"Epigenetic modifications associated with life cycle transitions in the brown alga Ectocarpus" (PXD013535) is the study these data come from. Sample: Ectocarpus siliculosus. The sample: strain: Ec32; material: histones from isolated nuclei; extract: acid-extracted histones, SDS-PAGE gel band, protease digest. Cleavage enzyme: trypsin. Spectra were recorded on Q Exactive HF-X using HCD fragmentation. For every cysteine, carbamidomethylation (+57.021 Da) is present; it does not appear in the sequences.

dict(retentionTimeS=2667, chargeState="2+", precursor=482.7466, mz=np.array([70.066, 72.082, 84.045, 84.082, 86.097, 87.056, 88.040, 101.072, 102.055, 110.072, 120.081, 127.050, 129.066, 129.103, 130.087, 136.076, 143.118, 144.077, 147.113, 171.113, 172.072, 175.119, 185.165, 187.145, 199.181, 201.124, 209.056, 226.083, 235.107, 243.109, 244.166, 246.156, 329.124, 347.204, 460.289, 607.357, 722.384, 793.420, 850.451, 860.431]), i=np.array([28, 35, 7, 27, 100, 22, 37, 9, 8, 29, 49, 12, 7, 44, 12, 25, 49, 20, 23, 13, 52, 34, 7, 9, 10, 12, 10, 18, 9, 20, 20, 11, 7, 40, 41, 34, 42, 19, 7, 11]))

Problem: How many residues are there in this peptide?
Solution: It has 9 residues.

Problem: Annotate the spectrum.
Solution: y1+ at 175.119, y2+ at 246.156, y3+ at 347.204, y4+ at 460.289, y5+ at 607.357, y6+ at 722.384, y7+ at 793.420, y8+ at 850.451, b2+ at 172.072, b3+ at 243.109, b3-NH3+ at 226.083, a1+ at 87.056, a2+ at 144.077, internal GA-CO at 101.072, internal GA at 129.066, imm(L/I) at 86.097, imm(D) at 88.040, imm(F) at 120.081

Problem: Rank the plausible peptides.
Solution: NGADFLTAR
ID confidence: 0.99